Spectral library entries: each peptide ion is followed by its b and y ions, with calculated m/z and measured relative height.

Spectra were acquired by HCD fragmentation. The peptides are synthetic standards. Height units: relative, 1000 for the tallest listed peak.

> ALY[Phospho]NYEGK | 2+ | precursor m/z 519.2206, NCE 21
147.113:20 = y1+
185.128:290 = b2+
204.134:200 = y2+
333.177:50 = y3+
428.158:100 = b3+
483.702:410 = y7++
496.240:40 = y4+
542.201:30 = b4+
610.283:130 = y5+
705.264:40 = b5+
834.307:70 = b6+
853.313:1000 = y6+
966.397:30 = y7+

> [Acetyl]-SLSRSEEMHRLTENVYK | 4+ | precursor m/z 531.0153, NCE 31
147.113:130 = y1+
310.176:140 = y2+
351.674:10 = b6++
387.212:40 = y9+++
409.245:20 = y3+
430.892:50 = y10+++
473.906:10 = y11+++
486.267:10 = b4+
490.577:20 = b12+++
511.785:20 = y8++
523.287:30 = y4+
533.591:20 = b13+++
571.606:70 = b14+++
573.299:30 = b5+
580.315:140 = y9++
597.965:70 = y14+++
626.976:1000 = y15+++
628.296:10 = b10++
645.835:110 = y10++
652.330:10 = y5+
664.670:840 = y16+++
702.342:80 = b6+
710.356:80 = y11++
735.362:30 = b12++
774.877:20 = y12++
799.883:20 = b13++
818.393:20 = y13++
831.384:60 = b7+
856.905:90 = b14++
906.439:40 = b15++

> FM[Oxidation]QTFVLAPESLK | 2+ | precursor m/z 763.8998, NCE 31
147.113:80 = y1+
260.197:40 = y2+
295.111:520 = b2+
347.229:130 = y3+
423.170:180 = b3+
476.271:40 = y4+
524.217:130 = b4+
573.324:1000 = y5+
644.361:590 = y6+
671.286:50 = b5+
690.366:20 = y12++
757.445:590 = y7+
770.354:40 = b6+
856.514:440 = y8+
883.438:20 = b7+
954.475:30 = b8+
1003.582:440 = y9+
1104.630:360 = y10+
1232.688:370 = y11+

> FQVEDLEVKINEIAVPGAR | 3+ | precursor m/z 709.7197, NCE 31
175.119:50 = y1+
200.619:20 = y4++
276.134:1000 = b2+
303.178:20 = y3+
375.203:130 = b3+
400.230:670 = y4+
499.299:150 = y5+
504.245:30 = b4+
570.336:390 = y6+
584.346:150 = y11++
619.272:20 = b5+
633.880:110 = y12++
683.420:170 = y7+
698.401:80 = y13++
732.356:20 = b6+
754.943:100 = y14++
812.462:230 = y8+
861.399:20 = b7+
876.978:260 = y16++
926.505:810 = y9+
941.501:20 = b17++
960.467:30 = b8+
1039.589:210 = y10+
1167.684:130 = y11+
1266.753:50 = y12+
1395.795:20 = y13+
1444.732:10 = b12+

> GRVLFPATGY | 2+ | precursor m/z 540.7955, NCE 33
182.081:650 = y1+
214.130:40 = b2+
239.103:530 = y2+
287.179:20 = b5++
313.198:30 = b3+
335.705:210 = b6++
340.150:190 = y3+
371.224:50 = b7++
411.187:10 = y4+
421.748:40 = b8++
426.282:170 = b4+
450.259:10 = b9++
508.240:200 = y5+
573.351:1000 = b5+
655.309:30 = y6+
670.404:40 = b6+
741.441:650 = b7+
842.488:380 = b8+
899.510:300 = b9+

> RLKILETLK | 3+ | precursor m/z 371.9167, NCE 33
147.113:590 = y1+
256.189:180 = b4++
260.197:330 = y2+
270.192:250 = b2+
302.189:20 = y5++
312.731:40 = b5++
361.245:310 = y3+
377.253:20 = b6++
398.287:1000 = b3+
427.777:40 = b7++
484.319:30 = b8++
490.287:310 = y4+
511.371:250 = b4+
603.371:330 = y5+
624.456:50 = b5+
716.455:30 = y6+
753.498:70 = b6+
854.546:30 = b7+

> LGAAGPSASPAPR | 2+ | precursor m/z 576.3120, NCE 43
171.113:420 = b2+
175.119:1000 = y1+
242.150:250 = b3+
272.172:160 = y2+
343.209:20 = y3+
391.711:40 = y8++
440.262:240 = y4+
527.294:200 = y5+
598.331:150 = y6+
685.363:200 = y7+
782.416:320 = y8+
809.415:20 = b10+
839.437:340 = y9+
910.474:110 = y10+
1038.533:60 = y12+

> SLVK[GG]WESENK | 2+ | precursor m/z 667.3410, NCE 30
147.113:80 = y1+
201.123:720 = b2+
261.156:250 = y2+
300.192:140 = b3+
390.198:50 = y3+
429.229:70 = b6++
477.230:380 = y4+
517.749:300 = y7++
542.330:140 = b4+
567.283:520 = y8++
606.273:340 = y5+
623.825:40 = y9++
728.409:60 = b5+
792.352:1000 = y6+
857.452:50 = b6+
944.484:10 = b7+
1034.490:760 = y7+
1073.526:30 = b8+
1133.559:350 = y8+
1187.569:10 = b9+

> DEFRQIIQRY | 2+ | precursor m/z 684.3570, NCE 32
245.077:100 = b2+
562.322:1000 = y8++
579.325:100 = y4+
593.820:200 = b9++
626.844:1000 = y9++
692.409:100 = y5+
789.389:200 = b6+
820.468:200 = y6+
902.473:200 = b7+